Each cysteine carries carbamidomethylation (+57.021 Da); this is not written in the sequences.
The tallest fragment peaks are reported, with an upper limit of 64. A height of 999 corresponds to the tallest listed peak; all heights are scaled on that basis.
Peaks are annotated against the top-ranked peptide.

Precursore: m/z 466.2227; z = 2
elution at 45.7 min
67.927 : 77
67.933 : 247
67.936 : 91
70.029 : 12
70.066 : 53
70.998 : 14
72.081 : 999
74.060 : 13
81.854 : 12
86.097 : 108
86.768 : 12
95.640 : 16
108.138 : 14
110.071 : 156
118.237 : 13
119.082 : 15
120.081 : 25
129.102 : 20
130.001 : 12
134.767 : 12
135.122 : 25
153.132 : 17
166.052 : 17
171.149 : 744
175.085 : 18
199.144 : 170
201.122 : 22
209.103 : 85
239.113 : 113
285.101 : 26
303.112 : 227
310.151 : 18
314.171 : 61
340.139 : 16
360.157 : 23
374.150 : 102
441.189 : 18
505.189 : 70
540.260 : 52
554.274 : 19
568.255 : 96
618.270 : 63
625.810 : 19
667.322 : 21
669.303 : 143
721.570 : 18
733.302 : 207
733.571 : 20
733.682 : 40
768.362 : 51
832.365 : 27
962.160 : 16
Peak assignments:
m/z 72.08: V immonium
m/z 86.10: L/I immonium
m/z 110.07: H immonium
m/z 166.05: y1
m/z 171.15: a2
m/z 199.14: b2
m/z 209.10: int. AH
m/z 239.11: y2-CH4SO
m/z 285.10: y2-H2O
m/z 303.11: y2
m/z 310.15: y3-CH4SO
m/z 314.17: b3
m/z 360.16: int. DLM
m/z 374.15: y3
m/z 441.19: y4-CH4SO
m/z 505.19: y4
m/z 554.27: y5-CH4SO
m/z 618.27: y5
m/z 669.30: y6-CH4SO
m/z 733.30: y6
m/z 832.37: y7
Proposed peptide: VVDLMAHM(+15.99) 0.99
Mods: oxidation on M8
Formula: C39H66N10O12S2
Precursor error: +0.6 ppm
Matched intensity: 76%
Backbone bonds with an ion: 7 of 7
Measured neutral mass: 930.431 Da
Order not fixed by the main ion series: none

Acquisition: Source organism: Homo sapiens. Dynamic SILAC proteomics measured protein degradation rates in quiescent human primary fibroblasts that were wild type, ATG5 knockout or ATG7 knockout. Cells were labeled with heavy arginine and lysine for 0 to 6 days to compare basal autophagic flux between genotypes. Sample details: strain: HCA2-hTert; material: primary fibroblasts; genotype: ATG7 knockout; treatment: heavy SILAC labeling (13C6 Arg, 13C6 Lys); time: 6 days of labeling; medium: SILAC MEM with 15% dialyzed FBS; setting: confluent quiescent culture. Fragmentation type: HCD.